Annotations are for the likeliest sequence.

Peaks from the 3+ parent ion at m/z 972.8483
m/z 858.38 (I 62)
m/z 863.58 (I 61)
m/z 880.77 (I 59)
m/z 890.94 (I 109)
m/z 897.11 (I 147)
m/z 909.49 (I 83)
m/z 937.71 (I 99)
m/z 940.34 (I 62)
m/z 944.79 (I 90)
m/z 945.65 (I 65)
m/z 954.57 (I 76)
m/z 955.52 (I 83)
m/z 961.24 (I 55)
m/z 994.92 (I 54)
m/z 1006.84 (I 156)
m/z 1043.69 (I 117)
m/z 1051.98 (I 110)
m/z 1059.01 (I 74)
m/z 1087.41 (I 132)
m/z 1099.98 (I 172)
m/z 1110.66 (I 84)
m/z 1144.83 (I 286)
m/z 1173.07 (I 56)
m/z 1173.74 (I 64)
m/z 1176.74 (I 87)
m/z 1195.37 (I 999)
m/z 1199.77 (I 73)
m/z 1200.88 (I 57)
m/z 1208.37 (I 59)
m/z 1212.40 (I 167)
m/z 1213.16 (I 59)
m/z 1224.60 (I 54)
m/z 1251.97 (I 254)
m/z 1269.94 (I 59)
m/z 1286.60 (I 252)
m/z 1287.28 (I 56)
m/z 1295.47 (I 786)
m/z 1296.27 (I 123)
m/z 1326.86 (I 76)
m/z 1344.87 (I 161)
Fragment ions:
mz,ion
1051.98,y21++
1087.41,y22++ +A
1144.83,y23++ +D
1195.37,y24++ +T
1251.97,y25++ +L
1295.47,y26++ +S
1344.87,y27++ +V
897.11,y27+++
1199.77,b25++
Candidates:
- DLVSLTDANVIVSGGLGLGGPEGFEMLKK [90%]
Elemental formula: C129H214N32O42S
Theoretical neutral mass: 2915.5314 Da
Precursor error: -2.9 ppm
Explained intensity: 52%
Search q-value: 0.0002
Source protein: Alpha-subunit of electron transfer flavoprotein (etfA1, Q188I8)
Location: 211-239
Observed mass: 2915.523 Da
Order taken from the database: D1-L2, N9-E25, M26-K29

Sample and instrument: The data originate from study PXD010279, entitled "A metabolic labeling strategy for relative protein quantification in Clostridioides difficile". Taxonomy: Clostridioides difficile 630. The sample: strain: 630Δerm; material: cells; extract: cytosolic protein fraction; medium: brain heart infusion (BHI) complex medium; time: late exponential phase; internal standard: 15N-labelled cells grown on 15N-CDCM. Protease used: trypsin. Acquisition details: instrument LTQ Orbitrap Velos, fragmentation CID. Fragments were measured at unit resolution, so match them within 0.5 m/z.